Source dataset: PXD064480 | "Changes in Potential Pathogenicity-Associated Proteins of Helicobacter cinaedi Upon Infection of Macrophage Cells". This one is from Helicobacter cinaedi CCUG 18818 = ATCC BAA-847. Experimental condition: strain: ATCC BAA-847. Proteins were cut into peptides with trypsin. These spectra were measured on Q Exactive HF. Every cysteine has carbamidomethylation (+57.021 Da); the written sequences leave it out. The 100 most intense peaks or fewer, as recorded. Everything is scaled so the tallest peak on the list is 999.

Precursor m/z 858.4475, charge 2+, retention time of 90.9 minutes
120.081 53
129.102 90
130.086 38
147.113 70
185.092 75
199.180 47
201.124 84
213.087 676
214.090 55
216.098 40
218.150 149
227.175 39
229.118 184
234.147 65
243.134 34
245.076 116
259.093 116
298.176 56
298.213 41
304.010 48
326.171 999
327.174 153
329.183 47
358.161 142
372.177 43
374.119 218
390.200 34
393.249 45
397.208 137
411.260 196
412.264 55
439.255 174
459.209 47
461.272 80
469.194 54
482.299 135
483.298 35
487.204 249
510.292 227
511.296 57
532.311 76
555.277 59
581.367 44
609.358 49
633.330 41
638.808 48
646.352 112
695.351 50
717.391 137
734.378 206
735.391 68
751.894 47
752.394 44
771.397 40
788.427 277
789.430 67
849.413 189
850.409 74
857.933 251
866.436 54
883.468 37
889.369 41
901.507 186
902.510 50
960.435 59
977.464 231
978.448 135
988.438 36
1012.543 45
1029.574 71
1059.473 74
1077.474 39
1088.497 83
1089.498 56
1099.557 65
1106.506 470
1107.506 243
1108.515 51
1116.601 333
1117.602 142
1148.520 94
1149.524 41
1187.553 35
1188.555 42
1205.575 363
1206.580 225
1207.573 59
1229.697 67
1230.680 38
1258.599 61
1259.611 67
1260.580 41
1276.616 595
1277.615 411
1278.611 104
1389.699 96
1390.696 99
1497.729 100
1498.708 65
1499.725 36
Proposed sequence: IDEEISQIAANANLSK
P(correct): 0.99
Other candidates: n/a
Modifications: none; Chemical formula: C72H122N20O28; Cleavages seen: 13 of 15; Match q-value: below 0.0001; From protein: SurA N-terminal domain protein (HCBAA847_0159, A0AAI8MLA8); Position in protein: 77-92; Observed mass: 1714.880 Da
Fragment assignments:
  1116.601 y11
  788.427 y8
  487.204 b4
  374.119 int. DEE
  901.507 y9
  229.118 b2
  358.161 b3
  1117.602 y11+i
  717.391 y7
  646.352 y6
  129.102 y1-H2O
  201.124 a2
  461.272 y4
  532.311 y5
  1029.574 y10
  147.113 y1
  735.391 y14-H2O²⁺
  789.430 y8+i
  1229.697 y12
  234.147 y2
  469.194 b4-H2O
  902.510 y9+i
  329.183 int. ISQ
  459.209 a4
  1012.543 y10-NH3
  372.177 int. EEI
  771.397 y8-NH3
  130.086 y1-NH3